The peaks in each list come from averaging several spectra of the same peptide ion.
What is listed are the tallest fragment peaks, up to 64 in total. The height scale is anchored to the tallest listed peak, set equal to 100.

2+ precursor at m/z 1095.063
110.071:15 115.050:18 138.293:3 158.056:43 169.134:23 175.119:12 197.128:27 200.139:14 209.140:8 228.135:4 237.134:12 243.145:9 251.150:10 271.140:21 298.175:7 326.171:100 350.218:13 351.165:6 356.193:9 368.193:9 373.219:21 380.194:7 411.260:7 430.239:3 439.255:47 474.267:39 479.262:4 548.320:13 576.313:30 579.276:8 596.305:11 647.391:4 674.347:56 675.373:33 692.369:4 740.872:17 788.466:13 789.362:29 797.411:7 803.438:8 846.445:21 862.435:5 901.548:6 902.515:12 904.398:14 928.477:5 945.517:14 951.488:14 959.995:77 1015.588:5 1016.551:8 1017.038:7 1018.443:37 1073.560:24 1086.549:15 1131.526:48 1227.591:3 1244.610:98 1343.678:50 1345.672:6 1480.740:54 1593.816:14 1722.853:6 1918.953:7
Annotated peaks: [(175.119, "y(1)"), (373.219, "y(3)"), (474.267, "y(4)"), (674.347, "y(6)"), (904.398, "y(8)"), (1018.443, "y(9)"), (1131.526, "y(10)"), (1244.610, "y(11)"), (1343.678, "y(12)"), (1480.740, "y(13)"), (740.872, "y(13)++"), (1593.816, "y(14)"), (797.411, "y(14)++"), (1722.853, "y(15)"), (959.995, "y(17)++"), (158.056, "b(1)"), (271.140, "b(2)"), (368.193, "b(3)"), (596.305, "b(5)"), (846.445, "b(7)"), (945.517, "b(8)"), (356.193, "y(3)-NH3"), (1227.591, "y(11)-NH3"), (951.488, "y(17)-NH3++"), (351.165, "b(3)-NH3"), (579.276, "b(5)-NH3"), (243.145, "a(2)"), (1086.549, "precursor-NH3++"), (169.134, "PV-CO internal"), (197.128, "PV internal"), (200.139, "LN-CO internal"), (209.140, "HV-CO internal"), (228.135, "LN internal"), (237.134, "HV internal"), (251.150, "LH internal"), (326.171, "PVE internal"), (350.218, "LHV internal"), (380.194, "ELH internal"), (439.255, "IPVE internal"), (479.262, "VELH internal"), (576.313, "PVELH internal"), (675.373, "PVELHV internal"), (110.071, "H immonium")]
First choice: (+43.01)-NIPVELHVLLNDDAETPTR
ID confidence: 99%
Mods: carbamylation on the N-terminus | Chemical formula: C94H153N27O33 | Theoretical neutral mass: 2188.1124 Da | Explained intensity: 85% | Backbone bonds with an ion: 15 of 18

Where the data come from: Sample origin: Escherichia coli. Spectra were acquired by HCD fragmentation.